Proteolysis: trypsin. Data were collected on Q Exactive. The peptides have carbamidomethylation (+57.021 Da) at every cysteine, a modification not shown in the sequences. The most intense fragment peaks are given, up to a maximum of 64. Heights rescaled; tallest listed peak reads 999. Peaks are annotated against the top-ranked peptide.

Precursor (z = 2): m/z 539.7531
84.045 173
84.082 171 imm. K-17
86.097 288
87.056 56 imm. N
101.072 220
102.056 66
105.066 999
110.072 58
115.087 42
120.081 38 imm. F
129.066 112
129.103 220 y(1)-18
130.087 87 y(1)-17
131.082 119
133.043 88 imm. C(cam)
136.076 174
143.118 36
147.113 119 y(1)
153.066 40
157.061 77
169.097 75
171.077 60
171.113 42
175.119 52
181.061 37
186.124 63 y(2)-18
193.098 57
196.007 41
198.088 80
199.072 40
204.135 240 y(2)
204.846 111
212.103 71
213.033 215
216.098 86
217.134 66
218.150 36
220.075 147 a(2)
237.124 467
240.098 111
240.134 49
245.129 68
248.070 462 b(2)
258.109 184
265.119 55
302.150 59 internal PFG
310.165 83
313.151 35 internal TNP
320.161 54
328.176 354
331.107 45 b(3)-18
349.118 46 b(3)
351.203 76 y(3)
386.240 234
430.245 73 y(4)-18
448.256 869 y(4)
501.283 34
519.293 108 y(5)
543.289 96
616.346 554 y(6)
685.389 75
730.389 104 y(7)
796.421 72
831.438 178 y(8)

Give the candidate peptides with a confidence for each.
SCTNPAPFGK [high]